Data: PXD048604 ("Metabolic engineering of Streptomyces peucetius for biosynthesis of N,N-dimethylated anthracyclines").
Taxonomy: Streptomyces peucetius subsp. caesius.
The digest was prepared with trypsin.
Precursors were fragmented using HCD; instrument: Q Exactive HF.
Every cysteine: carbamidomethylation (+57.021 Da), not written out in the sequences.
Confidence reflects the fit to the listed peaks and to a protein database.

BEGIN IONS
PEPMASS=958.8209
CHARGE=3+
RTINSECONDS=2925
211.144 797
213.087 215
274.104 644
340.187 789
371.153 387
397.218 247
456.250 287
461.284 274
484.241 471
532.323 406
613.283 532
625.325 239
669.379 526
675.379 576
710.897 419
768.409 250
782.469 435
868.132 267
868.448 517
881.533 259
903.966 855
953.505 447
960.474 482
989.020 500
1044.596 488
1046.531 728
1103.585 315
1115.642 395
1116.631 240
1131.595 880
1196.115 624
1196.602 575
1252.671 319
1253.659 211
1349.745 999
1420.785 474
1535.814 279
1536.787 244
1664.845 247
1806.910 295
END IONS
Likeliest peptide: TGDPIEGLDAVAAEDAPHAYVLHAGTKR
Conf.: high
Mass error: +3.5 ppm; Share of listed intensity explained: 81%; Taxon: Streptomyces peucetius; Observed mass: 2873.441 Da; Residues whose order the peaks leave open: T1-D3, G7-L8, P17-H18, G25-R28
Ion assignments: 211.144 [int. PI], 213.087 [int. DP], 274.104 [b(3)], 340.187 [int. PIE], 371.153 [b(4)], 461.284 [y(4)], 484.241 [b(5)], 532.323 [y(5)], 613.283 [b(6)], 669.379 [y(6)], 675.379 [y(12)++], 710.897 [y(13)++], 768.409 [y(14)++], 782.469 [y(7)], 868.448 [y(16)++], 881.533 [y(8)], 903.966 [y(17)++], 953.505 [y(18)++], 989.020 [y(19)++], 1044.596 [y(9)], 1046.531 [y(20)++], 1115.642 [y(10)], 1131.595 [y(22)++], 1196.115 [y(23)++], 1349.745 [y(12)], 1420.785 [y(13)], 1535.814 [y(14)], 1664.845 [y(15)], 1806.910 [y(17)]